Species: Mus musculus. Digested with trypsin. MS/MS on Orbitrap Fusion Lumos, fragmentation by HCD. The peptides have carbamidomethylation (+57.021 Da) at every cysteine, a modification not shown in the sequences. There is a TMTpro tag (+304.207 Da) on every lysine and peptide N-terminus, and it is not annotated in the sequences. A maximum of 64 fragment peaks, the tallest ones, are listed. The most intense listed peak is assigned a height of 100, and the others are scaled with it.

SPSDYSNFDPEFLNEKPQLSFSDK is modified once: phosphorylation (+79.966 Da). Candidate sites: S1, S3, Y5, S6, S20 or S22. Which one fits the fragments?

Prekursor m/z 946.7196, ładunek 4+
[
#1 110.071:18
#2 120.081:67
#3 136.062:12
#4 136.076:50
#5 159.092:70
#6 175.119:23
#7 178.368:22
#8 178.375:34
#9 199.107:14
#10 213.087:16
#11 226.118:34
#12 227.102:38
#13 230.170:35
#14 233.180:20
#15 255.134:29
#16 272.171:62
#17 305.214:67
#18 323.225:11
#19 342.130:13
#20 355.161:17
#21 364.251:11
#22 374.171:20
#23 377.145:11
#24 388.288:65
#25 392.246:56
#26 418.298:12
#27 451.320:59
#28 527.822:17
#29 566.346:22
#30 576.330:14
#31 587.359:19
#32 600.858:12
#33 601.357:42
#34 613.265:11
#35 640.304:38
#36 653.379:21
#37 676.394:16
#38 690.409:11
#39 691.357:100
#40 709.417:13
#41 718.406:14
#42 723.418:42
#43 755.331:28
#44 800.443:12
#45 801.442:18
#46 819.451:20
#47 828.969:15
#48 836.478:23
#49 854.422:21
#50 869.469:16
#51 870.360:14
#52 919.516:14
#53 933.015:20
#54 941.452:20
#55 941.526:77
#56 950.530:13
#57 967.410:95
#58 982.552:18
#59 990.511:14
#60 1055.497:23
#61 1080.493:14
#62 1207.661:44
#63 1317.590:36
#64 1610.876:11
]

Agreement with y_3 at 653.379 and y_4 at 800.443 is found for S20 but not for S22. Supporting ion data: b_6 at 941.452, b_7 at 1055.497 and b_9 at 1317.590. Fit: S20, not S6. With the modification on S20 there is a fit to b_5 at 854.422, b_7 at 1055.497 and b_9 at 1317.590; with it on Y5 there is not. S20 is the site: SPSDYSNFDPEFLNEKPQLS[+79.9663]FSDK.

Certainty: 0.99
Interpreted peaks: 691.36 is b_4 | 120.08 is immonium F | 305.21 is intact tag | 451.32 is y_1 | 392.25 is b_1 | 136.08 is immonium Y | 1207.66 is y_8-98 | 1317.59 is b_9 | 1055.50 is b_7 | 566.35 is y_2 | 653.38 is y_3 | 854.42 is b_5 | 374.17 is int(PEF) | 941.45 is b_6 | 982.55 is y_6-98 | 676.39 is int(NEK) | 869.47 is y_9^2+ | 576.33 is b_3 | 342.13 is int(DPE) | 800.44 is y_4 | 377.15 is int(NFD) | 364.25 is a_1